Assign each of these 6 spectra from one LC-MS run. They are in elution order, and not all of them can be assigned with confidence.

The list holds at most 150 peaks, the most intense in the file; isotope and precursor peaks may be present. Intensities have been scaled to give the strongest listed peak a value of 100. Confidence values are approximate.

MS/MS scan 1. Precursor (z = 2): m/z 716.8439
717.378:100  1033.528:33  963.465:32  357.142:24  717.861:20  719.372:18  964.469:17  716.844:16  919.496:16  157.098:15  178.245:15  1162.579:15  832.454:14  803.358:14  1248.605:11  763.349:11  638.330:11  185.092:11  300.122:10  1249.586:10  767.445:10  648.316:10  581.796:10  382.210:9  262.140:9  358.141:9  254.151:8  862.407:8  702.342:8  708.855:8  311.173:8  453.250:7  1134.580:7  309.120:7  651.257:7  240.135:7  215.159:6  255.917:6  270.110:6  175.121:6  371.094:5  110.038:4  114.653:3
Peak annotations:
  157.098 a2
  185.092 b2
  262.140 y2
  300.122 b3
  357.142 b4
  648.316 y5
  716.844 precursor 2+
  763.349 y6
  862.407 y7
  963.465 y8
  964.469 y8 isotope
  1248.605 y11
Candidates:
* [+26.0157]-SADGLTVDKEEDK (likely)
Neutral mass: 1431.673 Da

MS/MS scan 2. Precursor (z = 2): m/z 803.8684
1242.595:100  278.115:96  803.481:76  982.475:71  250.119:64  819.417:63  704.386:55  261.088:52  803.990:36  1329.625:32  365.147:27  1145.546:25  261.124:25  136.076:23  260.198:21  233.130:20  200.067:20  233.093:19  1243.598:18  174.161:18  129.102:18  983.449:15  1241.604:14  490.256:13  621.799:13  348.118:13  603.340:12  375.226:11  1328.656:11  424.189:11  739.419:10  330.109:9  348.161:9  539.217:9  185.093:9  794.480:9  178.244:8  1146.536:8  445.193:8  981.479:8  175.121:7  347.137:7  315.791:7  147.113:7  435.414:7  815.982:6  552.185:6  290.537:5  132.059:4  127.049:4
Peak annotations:
  129.102 y1-H2O
  136.076 immonium Y
  147.113 y1
  185.093 internal SP
  233.130 internal PY-CO
  250.119 a2
  260.198 y2
  261.088 b2-NH3
  261.124 internal PY
  278.115 b2
  347.137 b3-H2O
  348.118 b3-NH3
  365.147 b3
  375.226 y3
  424.189 internal PYY
  445.193 internal N[+0.9840]TID
  490.256 y4
  539.217 internal PYYN[+0.9840]
  603.340 y5
  621.799 y10 2+
  704.386 y6
  819.417 y7
  982.475 y8
  1145.546 y9
  1242.595 y10
  1243.598 y10 isotope
  1329.625 y11
Candidates:
* NYSPYYN[+0.9840]TIDDLK (confident)
Formula: C73H103N15O26
Calculated monoisotopic mass: 1605.7199 Da
Protein match: Keratin, type I cytoskeletal 9 (KRT9, P35527)
Neutral mass: 1605.722 Da

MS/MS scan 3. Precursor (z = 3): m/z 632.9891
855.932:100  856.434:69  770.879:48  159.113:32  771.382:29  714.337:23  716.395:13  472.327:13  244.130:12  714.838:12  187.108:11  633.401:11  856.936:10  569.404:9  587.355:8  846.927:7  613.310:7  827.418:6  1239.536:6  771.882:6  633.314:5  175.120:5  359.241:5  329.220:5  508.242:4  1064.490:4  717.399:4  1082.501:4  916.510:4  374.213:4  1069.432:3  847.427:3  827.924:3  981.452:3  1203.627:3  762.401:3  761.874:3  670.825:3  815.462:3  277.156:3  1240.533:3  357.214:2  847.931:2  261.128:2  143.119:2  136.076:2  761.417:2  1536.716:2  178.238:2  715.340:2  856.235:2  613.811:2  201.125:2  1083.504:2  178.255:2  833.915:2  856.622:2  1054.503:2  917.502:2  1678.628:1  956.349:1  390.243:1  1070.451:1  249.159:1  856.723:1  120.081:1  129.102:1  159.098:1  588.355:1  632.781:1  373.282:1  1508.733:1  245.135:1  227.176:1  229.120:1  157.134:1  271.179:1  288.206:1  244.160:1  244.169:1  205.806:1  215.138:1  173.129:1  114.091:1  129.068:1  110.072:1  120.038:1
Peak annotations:
  159.113 a2
  173.129 internal IS-CO
  175.120 y1
  187.108 b2
  201.125 internal IS
  227.176 internal II
  229.120 internal VE
  244.130 b3
  245.135 b3 isotope
  271.179 y2-NH3
  288.206 y2
  329.220 a4
  357.214 b4
  359.241 y3
  472.327 y4
  587.355 y5
  588.355 y5 isotope
  613.310 y11 2+
  613.811 y11 2+ isotope
  670.825 y12 2+
  714.337 y13 2+
  714.838 y13 2+ isotope
  715.340 y13 2+ 2nd isotope
  716.395 y6
  717.399 y6 isotope
  761.874 y14-H2O 2+
  770.879 y14 2+
  771.382 y14 2+ isotope
  771.882 y14 2+ 2nd isotope
  815.462 y7
  827.418 y15 2+
  827.924 y15 2+ isotope
  846.927 y16-H2O 2+
  847.427 y16-H2O 2+ isotope
  847.931 y16-H2O 2+ 2nd isotope
  855.932 y16 2+
  856.434 y16 2+ isotope
  856.936 y16 2+ 2nd isotope
  916.510 y8
  981.452 b10
  1054.503 a11
  1064.490 b11-H2O
  1082.501 b11
  1083.504 b11 isotope
Candidates:
* SVGIISDGTETVEDIAIR + a sodium ion in place of a proton (+21.982 Da) (site open) (probable)
Protein match: Sodium/potassium-transporting ATPase subunit alpha (eat-6, Q27461)
Neutral mass: 1895.945 Da

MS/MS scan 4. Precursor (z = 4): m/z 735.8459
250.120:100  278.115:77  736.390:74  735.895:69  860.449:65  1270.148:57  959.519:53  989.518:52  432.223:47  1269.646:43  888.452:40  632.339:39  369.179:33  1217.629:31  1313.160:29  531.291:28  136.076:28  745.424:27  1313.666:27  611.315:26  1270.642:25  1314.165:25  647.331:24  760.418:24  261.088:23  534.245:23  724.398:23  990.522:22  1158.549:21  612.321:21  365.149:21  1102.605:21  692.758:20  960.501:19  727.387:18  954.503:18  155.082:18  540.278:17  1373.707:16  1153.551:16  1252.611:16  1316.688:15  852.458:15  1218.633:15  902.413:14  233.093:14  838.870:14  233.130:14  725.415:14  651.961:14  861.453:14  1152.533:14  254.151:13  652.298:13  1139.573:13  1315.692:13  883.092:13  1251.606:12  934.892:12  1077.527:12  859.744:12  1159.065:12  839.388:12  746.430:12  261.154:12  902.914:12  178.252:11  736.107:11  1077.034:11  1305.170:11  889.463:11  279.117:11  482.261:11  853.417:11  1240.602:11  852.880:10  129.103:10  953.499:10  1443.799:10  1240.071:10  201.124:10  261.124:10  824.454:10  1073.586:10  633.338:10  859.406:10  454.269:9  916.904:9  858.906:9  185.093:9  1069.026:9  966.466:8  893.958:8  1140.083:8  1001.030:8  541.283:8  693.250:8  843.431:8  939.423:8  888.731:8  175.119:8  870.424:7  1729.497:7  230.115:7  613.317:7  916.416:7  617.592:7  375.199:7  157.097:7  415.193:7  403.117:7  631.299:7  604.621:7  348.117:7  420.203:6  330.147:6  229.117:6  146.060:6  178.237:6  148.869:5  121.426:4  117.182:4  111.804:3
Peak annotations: none made
Candidates: no reliable match
Neutral mass: 2939.354 Da

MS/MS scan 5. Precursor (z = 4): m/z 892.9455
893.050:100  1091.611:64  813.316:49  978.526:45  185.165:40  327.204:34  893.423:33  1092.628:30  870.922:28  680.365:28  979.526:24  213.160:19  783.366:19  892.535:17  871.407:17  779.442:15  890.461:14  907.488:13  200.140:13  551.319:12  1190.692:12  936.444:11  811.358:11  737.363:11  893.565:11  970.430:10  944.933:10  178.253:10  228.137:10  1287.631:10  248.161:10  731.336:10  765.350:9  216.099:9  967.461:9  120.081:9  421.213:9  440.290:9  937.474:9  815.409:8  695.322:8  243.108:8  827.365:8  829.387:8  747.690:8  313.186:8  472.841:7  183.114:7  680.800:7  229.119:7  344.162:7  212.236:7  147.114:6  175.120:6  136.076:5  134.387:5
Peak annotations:
  120.081 immonium F
  147.114 y1
  185.165 a2
  200.140 internal NL-CO
  213.160 b2
  216.099 internal TN
  228.137 internal NL
  229.119 internal VE
  243.108 internal NQ
  248.161 y2
  313.186 internal LAQ
  327.204 b3
  421.213 y3-NH3
  440.290 b4
  551.319 y4
  680.365 y5
  779.442 y6
  890.461 y7-NH3
  907.488 y7
  944.933 b18 2+
  978.526 y8
  979.526 y8 isotope
  1091.611 y9
  1190.692 y10
  1287.631 b24-NH3 2+
Candidates:
* LVNLGC[+57.0215]ATGHPSFVM[+15.9949]SNSFTNQVLAQVELW[+3.9949]TK (unlikely)
Neutral mass: 3567.753 Da

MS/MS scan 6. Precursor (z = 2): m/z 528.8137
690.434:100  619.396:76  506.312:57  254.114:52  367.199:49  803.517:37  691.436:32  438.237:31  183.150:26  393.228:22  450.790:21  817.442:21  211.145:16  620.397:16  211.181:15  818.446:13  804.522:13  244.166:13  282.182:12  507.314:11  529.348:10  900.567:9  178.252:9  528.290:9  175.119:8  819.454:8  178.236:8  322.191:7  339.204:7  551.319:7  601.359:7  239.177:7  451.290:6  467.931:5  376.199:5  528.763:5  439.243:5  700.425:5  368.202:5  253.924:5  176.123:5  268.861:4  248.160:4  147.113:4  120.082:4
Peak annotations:
  120.082 immonium F
  175.119 y1
  183.150 internal PL-CO
  211.145 internal PL
  254.114 b3
  282.182 internal APL
  322.191 y2
  339.204 a4
  367.199 b4
  368.202 b4 isotope
  376.199 y3-NH3
  393.228 y3
  438.237 b5
  439.243 b5 isotope
  450.790 y8 2+
  451.290 y8 2+ isotope
  506.312 y4
  507.314 y4 isotope
  551.319 b6
  619.396 y5
  620.397 y5 isotope
  690.434 y6
  691.436 y6 isotope
  803.517 y7
  804.522 y7 isotope
  900.567 y8
Candidates:
* [+27.9949]-GAPLAIIAFR (probable)
Formula: C50H81N13O12
Calculated monoisotopic mass: 1055.6128 Da
Protein match: Large ribosomal subunit protein uL2 (rpl-8, Q9XVF7)
Neutral mass: 1055.613 Da

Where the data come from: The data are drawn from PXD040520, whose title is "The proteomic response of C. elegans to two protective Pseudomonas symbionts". Organism(s): Caenorhabditis elegans. The sample: material: whole body; genotype: wild type; treatment: Escherichia coli OP50 (control); time: 12 h post L4 (young adult); medium: peptone-free medium plates. The sample was digested using trypsin. Fragmentation: HCD; instrument: Orbitrap Fusion Lumos.